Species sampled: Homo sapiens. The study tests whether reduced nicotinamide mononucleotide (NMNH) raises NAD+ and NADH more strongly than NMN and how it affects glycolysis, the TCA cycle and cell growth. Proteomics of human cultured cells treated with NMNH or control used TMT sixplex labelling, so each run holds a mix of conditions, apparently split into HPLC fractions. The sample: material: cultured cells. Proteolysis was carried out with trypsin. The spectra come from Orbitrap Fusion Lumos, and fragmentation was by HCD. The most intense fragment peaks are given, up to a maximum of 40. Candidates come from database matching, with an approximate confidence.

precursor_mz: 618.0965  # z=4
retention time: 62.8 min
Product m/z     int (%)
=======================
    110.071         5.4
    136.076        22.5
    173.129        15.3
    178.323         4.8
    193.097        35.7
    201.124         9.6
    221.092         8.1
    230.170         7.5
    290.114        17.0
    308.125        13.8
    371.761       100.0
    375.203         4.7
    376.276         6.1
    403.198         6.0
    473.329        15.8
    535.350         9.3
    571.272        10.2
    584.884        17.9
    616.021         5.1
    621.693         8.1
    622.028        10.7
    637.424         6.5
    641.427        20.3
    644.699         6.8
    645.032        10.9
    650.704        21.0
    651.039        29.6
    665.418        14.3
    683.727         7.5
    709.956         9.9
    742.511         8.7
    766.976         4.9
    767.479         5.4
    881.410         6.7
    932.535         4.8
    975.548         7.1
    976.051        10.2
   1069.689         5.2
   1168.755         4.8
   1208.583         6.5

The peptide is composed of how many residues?
Its length is 21 residues.

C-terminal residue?
K, lysine.

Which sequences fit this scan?
GYSLVSGGTDNHLVLVDLRPK[TMT6plex]
Confidence in the match: very strong, 99%
Runners-up: nothing close

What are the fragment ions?
y4^2 = 371.761, a2 = 193.097, y16^3 iso1 = 651.039, Imm-Y = 136.076, y16^3 = 650.704, y9^2 = 641.427, y8^2 = 584.884, b3-H2O = 290.114, y2 = 473.329, int SL-CO = 173.129, b3 = 308.125, y15^3 iso1 = 622.028, y16^2 iso1 = 976.051, y10^2 = 709.956, int SL = 201.124, y7^2 = 535.350, y4 = 742.511, b2 = 221.092, y15^3 = 621.693, intact tag = 230.170, y17^3 = 683.727, y16^2 = 975.548, y1 = 376.276, b4-H2O = 403.198, y11^2 iso1 = 767.479, Imm-H = 110.071, y7 = 1069.689, y11^2 = 766.976, y8 = 1168.755

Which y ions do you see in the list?
y1, y2, y4, y7, y8, y9, y10, y11, y15, y16 and y17.